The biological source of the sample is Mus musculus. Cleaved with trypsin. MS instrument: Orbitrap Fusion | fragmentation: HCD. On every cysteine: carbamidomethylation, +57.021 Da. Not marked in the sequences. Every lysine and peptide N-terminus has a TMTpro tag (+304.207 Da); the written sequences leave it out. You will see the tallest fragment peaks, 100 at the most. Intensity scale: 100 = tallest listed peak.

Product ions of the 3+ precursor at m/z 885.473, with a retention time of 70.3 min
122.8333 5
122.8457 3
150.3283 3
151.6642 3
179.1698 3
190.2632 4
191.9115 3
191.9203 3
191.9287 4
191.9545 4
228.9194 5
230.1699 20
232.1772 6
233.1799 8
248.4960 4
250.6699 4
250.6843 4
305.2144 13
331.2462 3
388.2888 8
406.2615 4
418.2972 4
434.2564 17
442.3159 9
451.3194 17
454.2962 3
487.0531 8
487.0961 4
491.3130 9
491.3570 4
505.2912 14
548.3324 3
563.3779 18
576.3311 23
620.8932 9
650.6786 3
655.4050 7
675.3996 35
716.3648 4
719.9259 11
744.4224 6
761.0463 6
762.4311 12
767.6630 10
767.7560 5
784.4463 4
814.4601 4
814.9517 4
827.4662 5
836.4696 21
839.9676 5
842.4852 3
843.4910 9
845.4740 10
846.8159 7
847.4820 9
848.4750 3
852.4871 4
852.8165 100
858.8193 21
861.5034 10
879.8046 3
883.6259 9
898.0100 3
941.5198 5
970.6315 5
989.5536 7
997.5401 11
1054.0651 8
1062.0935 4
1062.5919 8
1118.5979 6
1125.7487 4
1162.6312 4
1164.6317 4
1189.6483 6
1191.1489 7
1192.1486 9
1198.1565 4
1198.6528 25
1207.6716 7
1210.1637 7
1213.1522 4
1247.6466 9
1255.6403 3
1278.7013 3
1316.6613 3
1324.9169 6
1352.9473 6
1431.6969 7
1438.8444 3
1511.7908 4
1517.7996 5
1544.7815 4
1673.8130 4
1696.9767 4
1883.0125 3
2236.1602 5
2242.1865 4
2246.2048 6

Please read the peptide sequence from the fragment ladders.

The uncharged mass of the precursor at m/z 885.473 (3+) is 2653.397 Da.

y ions read from the C-terminal end; the starting point is water plus a proton (19.018):
y1 451.3194: +432.3016 = K(+304.21)
y2 883.6259: +432.3065 = K(+304.21)
y4 1125.7487: +242.1228 = maybe E + L/I; order not shown
Taking the last y ion from MH+ leaves 1528.66 = a stretch of undetermined residues

We read the b series from the N-terminus, starting from a proton (1.007):
b1 434.2564: +433.2491 = E with the terminal +304.21
b2 505.2912: +71.0348 = A
b3 576.3311: +71.0399 = A
b4 675.3996: +99.0685 = V
b5 762.4311: +87.0315 = S
b6 861.5034: +99.0723 = V
b7 989.5536: +128.0502 = Q
b8 1118.5979: +129.0443 = E
b9 1247.6466: +129.0487 = E

Between the cleavages of b 1247.6466 and y 1125.7487, by the precursor mass: 282.02 = a stretch of undetermined residues

These steps get as far as EAAVSVQEE(282.02 Da)(242.1228 Da)KK, leaving the gaps open.

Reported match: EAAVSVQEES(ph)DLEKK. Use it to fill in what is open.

Gap 282.02 -> S(ph)D (282.025)
Gap 242.1228 -> LE (242.127)
The whole peptide comes to 2653.403 Da, against 2653.397 measured.

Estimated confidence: firm
Annotation:
y1	451.3194
y2	883.6259
y2++	442.3159
y4	1125.7487
y4++	563.3779
y5++	620.8932
b1	434.2564
b2	505.2912
b3	576.3311
b4	675.3996
b5	762.4311
b6	861.5034
b7	989.5536
b8	1118.5979
b9	1247.6466
y6-H3PO4++	655.4050
y7-H3PO4	1438.8444
y7-H3PO4++	719.9259
y8-H3PO4++	784.4463
y9-H3PO4++	848.4750
y10-H3PO4++	898.0100
y11-H3PO4++	941.5198
y14-H3PO4++	1062.0935
b5-H2O	744.4224
b6-H2O	843.4910
b10-H3PO4	1316.6613
b11-H3PO4	1431.6969
b12-H3PO4	1544.7815
b13-H3PO4	1673.8130
a1	406.2615
a3	548.3324
precursor-H3PO4+++	852.8165
precursor-NH3+++	879.8046
tag ion	305.2144
y14-H3PO4++ iso1	1062.5919